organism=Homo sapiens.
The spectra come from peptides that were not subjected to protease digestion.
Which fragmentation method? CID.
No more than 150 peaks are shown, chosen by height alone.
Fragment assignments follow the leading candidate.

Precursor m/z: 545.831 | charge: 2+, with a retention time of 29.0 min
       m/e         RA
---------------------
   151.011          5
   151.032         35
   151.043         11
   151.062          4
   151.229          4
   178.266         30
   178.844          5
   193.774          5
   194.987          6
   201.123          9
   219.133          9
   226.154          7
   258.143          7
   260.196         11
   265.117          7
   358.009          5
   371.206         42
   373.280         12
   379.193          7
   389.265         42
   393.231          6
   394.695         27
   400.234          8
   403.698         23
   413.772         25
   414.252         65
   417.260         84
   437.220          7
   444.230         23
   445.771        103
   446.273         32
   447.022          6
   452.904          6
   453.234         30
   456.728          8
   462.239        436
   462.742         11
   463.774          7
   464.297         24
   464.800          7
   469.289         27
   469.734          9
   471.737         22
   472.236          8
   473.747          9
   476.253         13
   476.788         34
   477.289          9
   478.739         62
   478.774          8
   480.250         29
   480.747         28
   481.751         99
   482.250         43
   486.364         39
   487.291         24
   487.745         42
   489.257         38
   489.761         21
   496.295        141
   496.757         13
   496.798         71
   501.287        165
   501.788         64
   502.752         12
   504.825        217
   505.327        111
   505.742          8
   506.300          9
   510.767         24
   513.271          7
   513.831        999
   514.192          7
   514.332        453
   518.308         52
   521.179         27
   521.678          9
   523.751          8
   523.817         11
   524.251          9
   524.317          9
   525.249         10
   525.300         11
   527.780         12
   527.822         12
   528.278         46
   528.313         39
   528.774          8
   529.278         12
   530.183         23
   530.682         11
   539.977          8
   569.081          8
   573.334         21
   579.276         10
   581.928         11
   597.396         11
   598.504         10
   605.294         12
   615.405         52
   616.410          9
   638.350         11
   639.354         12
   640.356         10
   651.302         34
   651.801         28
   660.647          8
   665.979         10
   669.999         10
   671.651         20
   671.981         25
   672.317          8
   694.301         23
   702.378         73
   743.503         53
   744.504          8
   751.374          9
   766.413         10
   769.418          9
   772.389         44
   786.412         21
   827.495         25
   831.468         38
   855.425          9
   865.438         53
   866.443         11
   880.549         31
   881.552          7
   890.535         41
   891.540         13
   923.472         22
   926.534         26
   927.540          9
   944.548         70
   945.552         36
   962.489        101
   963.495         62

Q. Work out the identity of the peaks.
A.
260.196	y2 +LK
373.280	y3 +L
486.364	y4 +I
615.405	y5 +E
743.503	y6 +K
890.535	y7 +M[Oxidation]
445.771	y7++
496.295	y8++ +T
201.123	b2 +VT
476.253	b4 +M[Oxidation]K
605.294	b5 +E
831.468	b7 +IL
944.548	b8 +L
597.396	y5-H2O
413.772	y7-CH4SO++
464.297	y8-CH4SO++
487.291	y8-H2O++
880.549	b8-CH4SO
926.534	b8-H2O
463.774	b8-H2O++
513.831	parent-CH4SO++
446.273	y7++ isotope
464.800	y8-CH4SO++ isotope
496.798	y8++ isotope
514.332	parent-CH4SO++ isotope
616.410	y5 isotope
744.504	y6 isotope
881.552	b8-CH4SO isotope
891.540	y7 isotope
927.540	b8-H2O isotope
945.552	b8 isotope

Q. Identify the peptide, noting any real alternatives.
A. VTM[Oxidation]KEILLK (0.99)